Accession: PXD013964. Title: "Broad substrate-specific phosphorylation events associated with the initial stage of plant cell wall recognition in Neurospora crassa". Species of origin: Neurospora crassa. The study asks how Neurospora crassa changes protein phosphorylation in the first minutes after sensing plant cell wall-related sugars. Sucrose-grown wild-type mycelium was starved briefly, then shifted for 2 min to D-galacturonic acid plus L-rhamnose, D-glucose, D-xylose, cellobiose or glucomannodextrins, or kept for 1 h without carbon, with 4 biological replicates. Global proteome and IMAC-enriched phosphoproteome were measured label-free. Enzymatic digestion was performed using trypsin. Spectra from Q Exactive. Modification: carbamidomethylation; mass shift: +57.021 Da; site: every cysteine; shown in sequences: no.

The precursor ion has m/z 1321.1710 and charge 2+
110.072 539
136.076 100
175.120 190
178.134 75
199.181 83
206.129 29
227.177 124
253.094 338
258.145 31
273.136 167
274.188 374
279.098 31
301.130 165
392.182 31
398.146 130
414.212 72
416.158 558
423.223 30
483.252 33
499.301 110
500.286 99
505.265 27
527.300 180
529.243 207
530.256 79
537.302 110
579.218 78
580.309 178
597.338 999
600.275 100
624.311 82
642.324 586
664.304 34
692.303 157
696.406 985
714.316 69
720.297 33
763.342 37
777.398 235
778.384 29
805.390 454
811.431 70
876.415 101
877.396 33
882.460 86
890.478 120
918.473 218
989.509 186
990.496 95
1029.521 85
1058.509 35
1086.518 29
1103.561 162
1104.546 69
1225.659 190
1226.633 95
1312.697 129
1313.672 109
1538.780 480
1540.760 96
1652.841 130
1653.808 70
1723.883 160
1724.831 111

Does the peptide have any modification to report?
Negative.

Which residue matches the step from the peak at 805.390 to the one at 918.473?
It works out to 113.083, which fits leucine or isoleucine (L/I) (residue mass 113.084).

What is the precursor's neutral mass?
M = (m/z − 1.00728) × 2 = 2640.327 Da.

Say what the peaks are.
mz,ion
175.12,y1
274.19,y2
500.29,y4
597.34,y5
696.41,y6
811.43,y7
882.46,y8
1029.52,y9
1225.66,y11
1312.70,y12
1538.78,y14
1652.84,y15
1723.88,y16
227.18,b2
527.30,b4
642.32,b5
805.39,b6
918.47,b7
989.51,b8
1103.56,b9
483.25,y4-NH3
580.31,y5-NH3
624.31,b5-H2O
1086.52,b9-NH3
199.18,a2
499.30,a4
777.40,a6
890.48,a7
253.09,HD internal
273.14,YH-CO internal
279.10,DY internal
301.13,YH internal
392.18,DYL internal
414.21,LYH internal
416.16,YHD internal
423.22,VPPE internal
529.24,LYHD internal
579.22,YHDY internal
110.07,imm. H
136.08,imm. Y

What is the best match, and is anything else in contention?
LLYHDYLANPESPVFADVPPEVR
Confidence: secure
Next best: n/a

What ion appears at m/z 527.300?
The peak at m/z 527.300 comes from b4, that is, the first 4 residues (LLYH), charge 1+.

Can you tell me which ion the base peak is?
For m/z 597.338, the assignment is y5: the last 5 residues (PPEVR), charge 1+.

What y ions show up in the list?
y1, y2, y4, y5, y6, y7, y8, y9, y11, y12, y14, y15 and y16.

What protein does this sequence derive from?
Hydroxymethylglutaryl-CoA synthase (NCU03922, Q1K5Z3), residues 271 to 293.